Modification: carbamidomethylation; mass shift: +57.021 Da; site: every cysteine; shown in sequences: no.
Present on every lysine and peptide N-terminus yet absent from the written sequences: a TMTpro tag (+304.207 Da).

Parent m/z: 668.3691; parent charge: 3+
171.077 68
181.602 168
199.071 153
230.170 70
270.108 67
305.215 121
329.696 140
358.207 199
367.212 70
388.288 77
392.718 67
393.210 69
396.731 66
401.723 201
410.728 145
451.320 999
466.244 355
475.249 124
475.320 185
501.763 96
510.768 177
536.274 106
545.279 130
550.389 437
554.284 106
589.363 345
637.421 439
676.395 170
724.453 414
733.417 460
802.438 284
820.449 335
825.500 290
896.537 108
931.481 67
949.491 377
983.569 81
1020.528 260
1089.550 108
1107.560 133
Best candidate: GLNSGSEASATSSVK (confidence 99%)
PTMs: only the fixed ones | Theoretical neutral mass: 2002.0828 Da | Cleavages seen: 13 of 14 | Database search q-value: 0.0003 | Organism: Mus musculus | Observed mass: 2002.085 Da
Peaks accounted for: 305.22 [tag ion]; 451.32 [y1]; 475.32 [b2]; 550.39 [y2]; 589.36 [b3]; 637.42 [y3]; 676.40 [b4]; 724.45 [y4]; 733.42 [b5]; 802.44 [b6-H2O]; 820.45 [b6]; 825.50 [y5]; 896.54 [y6]; 931.48 [b7-H2O]; 949.49 [b7]; 983.57 [y7]; 1020.53 [b8]; 1089.55 [b9-H2O]; 1107.56 [b9]

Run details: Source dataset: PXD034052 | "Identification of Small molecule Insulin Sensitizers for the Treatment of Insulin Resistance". The biological material was derived from Mus musculus. The study develops a luminescence-based high-throughput assay for GLUT4 translocation and identifies a small-molecule insulin sensitizer that acts through Unc119 proteins, independently of PPAR. Proteomics samples were TMTpro 16-plex labelled, pooled and fractionated, so each run holds a mix of conditions. Conditions of this sample: multiplex: pooled TMTpro-16plex channels of mixed experimental conditions. Protease used: trypsin. Instrument and fragmentation method: Orbitrap Eclipse, HCD.